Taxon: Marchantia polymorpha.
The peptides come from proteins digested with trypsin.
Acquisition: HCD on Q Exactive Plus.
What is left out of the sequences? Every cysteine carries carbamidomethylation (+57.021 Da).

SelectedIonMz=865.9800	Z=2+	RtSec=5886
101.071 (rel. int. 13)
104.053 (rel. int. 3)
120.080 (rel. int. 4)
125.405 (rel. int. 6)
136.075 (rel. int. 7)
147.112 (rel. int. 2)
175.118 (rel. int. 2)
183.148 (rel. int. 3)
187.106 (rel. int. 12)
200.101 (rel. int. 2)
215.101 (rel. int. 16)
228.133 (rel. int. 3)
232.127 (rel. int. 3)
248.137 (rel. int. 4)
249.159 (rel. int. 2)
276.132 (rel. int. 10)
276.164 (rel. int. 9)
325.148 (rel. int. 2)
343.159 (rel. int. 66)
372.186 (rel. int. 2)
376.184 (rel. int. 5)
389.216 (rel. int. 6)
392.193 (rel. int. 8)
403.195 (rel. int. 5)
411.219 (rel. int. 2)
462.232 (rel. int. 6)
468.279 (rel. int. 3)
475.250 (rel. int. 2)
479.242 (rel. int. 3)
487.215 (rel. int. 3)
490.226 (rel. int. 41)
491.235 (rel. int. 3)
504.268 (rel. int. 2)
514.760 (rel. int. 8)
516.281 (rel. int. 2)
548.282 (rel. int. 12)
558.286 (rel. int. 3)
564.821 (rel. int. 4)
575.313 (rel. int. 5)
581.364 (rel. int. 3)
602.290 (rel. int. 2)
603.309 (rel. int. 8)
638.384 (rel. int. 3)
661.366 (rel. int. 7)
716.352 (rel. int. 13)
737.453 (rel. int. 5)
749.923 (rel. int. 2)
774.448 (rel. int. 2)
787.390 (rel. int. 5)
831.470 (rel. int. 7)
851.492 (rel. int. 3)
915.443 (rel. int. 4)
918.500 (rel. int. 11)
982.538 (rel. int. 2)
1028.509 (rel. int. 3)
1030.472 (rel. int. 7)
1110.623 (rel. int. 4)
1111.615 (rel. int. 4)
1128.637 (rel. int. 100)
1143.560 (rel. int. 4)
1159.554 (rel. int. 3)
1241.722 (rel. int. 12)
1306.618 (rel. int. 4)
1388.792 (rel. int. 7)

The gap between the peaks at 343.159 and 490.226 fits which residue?
Here the gap is 147.067, a match for phenylalanine (F) with its residue mass of 147.068.

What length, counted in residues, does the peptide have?
Peptide length = 16 residues.

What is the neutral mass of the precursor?
It is 1729.945 Da, since (m/z − 1.00728) × 2 gives that value.

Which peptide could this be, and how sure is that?
DVQFLPISGLLGVNMK (firm, 99%)

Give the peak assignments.
y(1) = 147.11 | y(3) = 392.19 | y(5) = 548.28 | y(6) = 661.37 | y(7) = 774.45 | y(8) = 831.47 | y(9) = 918.50 | y(11) = 1128.64 | y(11)^2 = 564.82 | y(12) = 1241.72 | y(13) = 1388.79 | b(2) = 215.10 | b(3) = 343.16 | b(4) = 490.23 | b(5) = 603.31 | y(11)-H2O = 1110.62 | y(11)-NH3 = 1111.62 | y(14)-H2O^2 = 749.92 | b(3)-H2O = 325.15 | a(2) = 187.11 | a(4) = 462.23 | a(5) = 575.31 | internal VQ = 228.13 | internal QF-CO = 248.14 | internal QF = 276.13 | internal QFL = 389.22 | internal PISGL = 468.28 | internal PISGLL = 581.36 | immonium Q = 101.07 | immonium M = 104.05 | immonium F = 120.08

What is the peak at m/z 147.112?
The peak at m/z 147.112 is y(1): the last residue (K), charge 1+.